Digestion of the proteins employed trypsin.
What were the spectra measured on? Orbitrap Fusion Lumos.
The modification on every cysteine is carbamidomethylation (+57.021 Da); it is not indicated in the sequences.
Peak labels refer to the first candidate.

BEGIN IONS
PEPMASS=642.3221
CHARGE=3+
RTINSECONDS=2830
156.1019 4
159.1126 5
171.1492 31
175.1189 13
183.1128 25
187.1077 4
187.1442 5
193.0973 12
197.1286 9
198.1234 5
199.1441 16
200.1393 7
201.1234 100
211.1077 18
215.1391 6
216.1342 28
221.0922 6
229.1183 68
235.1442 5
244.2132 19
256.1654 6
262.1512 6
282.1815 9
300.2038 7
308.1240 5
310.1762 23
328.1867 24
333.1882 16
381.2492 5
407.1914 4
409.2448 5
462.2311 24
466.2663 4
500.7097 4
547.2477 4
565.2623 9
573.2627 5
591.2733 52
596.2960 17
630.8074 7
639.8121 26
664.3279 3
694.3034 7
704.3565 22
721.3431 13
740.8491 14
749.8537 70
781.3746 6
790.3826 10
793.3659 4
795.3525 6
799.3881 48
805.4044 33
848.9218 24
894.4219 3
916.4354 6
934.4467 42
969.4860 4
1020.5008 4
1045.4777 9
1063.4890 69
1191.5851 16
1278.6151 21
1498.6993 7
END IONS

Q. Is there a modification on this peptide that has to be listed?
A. No, none.

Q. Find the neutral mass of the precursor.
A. The calculation (m/z − 1.00728) × 3 returns 1923.944 Da.

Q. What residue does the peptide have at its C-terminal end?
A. R, arginine.

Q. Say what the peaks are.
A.
y1	175.1189
y2	262.1512
y3	333.1882
y4	462.2311
y5	591.2733
y6	704.3565
y7	805.4044
y8	934.4467
y9	1063.4890
y10	1191.5851
y10²⁺	596.2960
y11	1278.6151
y11²⁺	639.8121
y12²⁺	721.3431
y13	1498.6993
y13²⁺	749.8537
y14²⁺	799.3881
y15²⁺	848.9218
b2	229.1183
b3	328.1867
y5-H2O	573.2627
y8-H2O	916.4354
y9-H2O	1045.4777
y11-H2O²⁺	630.8074
y13-H2O²⁺	740.8491
y14-H2O²⁺	790.3826
b2-H2O	211.1077
b3-H2O	310.1762
b4-H2O	409.2448
b5-H2O	466.2663
a2	201.1234
internal VV-CO	171.1492
internal TI-CO	187.1442
internal GY-CO	193.0973
internal TI-H2O	197.1286
internal SK-H2O	198.1234
internal VV	199.1441
internal TI	215.1391
internal SK	216.1342
internal GY	221.0922
internal VVG	256.1654
internal GYS	308.1240
internal VGYS	407.1914

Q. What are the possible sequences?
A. EVVVGYSKEETIEEASR
Match confidence: 0.99

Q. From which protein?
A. Glutamate synthase beta subunit, putative (EHI_110520, C4LUA1), residues 23 to 39.

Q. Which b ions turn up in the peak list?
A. b2 and b3.

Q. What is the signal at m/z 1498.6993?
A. You are looking at y13 at m/z 1498.6993, which corresponds to the last 13 residues (GYSKEETIEEASR), charge 1+.